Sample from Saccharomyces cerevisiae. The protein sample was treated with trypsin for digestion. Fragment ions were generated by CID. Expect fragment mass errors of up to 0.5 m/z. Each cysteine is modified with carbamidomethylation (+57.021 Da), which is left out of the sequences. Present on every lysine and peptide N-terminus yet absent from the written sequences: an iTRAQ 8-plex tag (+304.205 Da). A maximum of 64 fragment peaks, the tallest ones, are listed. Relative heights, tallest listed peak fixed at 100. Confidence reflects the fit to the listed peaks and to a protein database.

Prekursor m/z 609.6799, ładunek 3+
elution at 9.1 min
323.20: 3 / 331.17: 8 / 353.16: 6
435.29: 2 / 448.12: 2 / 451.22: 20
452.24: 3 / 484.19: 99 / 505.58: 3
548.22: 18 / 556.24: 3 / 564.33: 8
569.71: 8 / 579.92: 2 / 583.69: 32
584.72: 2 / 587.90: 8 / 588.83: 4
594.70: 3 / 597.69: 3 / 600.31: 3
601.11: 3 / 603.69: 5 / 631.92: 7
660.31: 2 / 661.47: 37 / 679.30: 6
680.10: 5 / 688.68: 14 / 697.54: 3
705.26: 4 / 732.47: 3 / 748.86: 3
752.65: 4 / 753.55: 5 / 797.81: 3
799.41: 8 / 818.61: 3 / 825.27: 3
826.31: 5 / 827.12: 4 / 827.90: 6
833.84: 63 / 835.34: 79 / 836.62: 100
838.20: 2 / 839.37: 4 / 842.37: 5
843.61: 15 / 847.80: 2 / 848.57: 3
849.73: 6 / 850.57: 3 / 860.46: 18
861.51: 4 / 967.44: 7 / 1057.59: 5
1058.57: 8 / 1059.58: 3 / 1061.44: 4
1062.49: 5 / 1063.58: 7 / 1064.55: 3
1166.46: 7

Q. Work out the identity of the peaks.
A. 451.22 y1 +K; 564.33 y2 +L; 661.47 y3 +P; 732.47 y4 +A; 860.46 y5 +Q; 705.26 b3 +ERD; 353.16 b3++; 967.44 b5 +FD; 484.19 b5++; 548.22 b6++ +Q; 1166.46 b7 +A; 583.69 b7++; 835.34 b4-NH3; 688.68 b9++ or y9-H2O++; 452.24 y1 13C; 861.51 y5 13C

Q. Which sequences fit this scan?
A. ERDFDQAPLK - very high, 99%

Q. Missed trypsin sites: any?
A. 1, C-terminal to R2.

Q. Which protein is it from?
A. Actin-binding protein (ABP1, P15891), residues 210 to 219.

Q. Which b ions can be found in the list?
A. b3, b5, b6 and b7.